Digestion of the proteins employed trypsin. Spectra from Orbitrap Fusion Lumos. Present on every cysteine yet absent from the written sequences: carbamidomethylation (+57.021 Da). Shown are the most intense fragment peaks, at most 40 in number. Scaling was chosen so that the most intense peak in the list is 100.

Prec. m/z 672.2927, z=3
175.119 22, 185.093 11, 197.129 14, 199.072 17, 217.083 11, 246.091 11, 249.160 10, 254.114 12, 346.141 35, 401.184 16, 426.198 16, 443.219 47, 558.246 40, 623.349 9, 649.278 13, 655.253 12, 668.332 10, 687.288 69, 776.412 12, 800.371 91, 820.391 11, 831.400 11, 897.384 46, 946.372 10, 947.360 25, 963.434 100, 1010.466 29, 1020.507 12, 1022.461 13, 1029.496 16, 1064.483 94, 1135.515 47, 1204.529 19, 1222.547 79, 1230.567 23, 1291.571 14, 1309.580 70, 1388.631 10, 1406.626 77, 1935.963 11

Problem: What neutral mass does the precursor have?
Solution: 2013.856 Da = 3 × (m/z − 1.00728).

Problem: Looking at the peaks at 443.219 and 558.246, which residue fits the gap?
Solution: With a residue mass of 115.027, aspartate (D) matches the gap of 115.027.

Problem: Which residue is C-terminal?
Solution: R = arginine.

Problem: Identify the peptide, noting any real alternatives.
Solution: ESFMNPSSATYLEDMHR
Confidence: near certain, 99%
Alternatives: none in contention

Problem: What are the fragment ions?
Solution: {"175.119": "y(1)+", "185.093": "internal-PS", "199.072": "b(2)-H2O+", "217.083": "b(2)+", "246.091": "internal-MN", "346.141": "b(3)-H2O+", "426.198": "y(3)-NH3+", "443.219": "y(3)+", "558.246": "y(4)+", "687.288": "y(5)+", "800.371": "y(6)+", "963.434": "y(7)+", "1064.483": "y(8)+", "1135.515": "y(9)+", "1204.529": "y(10)-H2O+", "1222.547": "y(10)+", "1291.571": "y(11)-H2O+", "1309.580": "y(11)+", "1388.631": "y(12)-H2O+", "1406.626": "y(12)+"}

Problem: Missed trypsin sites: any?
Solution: None were missed.

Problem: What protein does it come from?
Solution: 2-oxoglutarate dehydrogenase, mitochondrial (g.20848, A0A1B6EUW2, Cuerna arida), residues 31 to 47.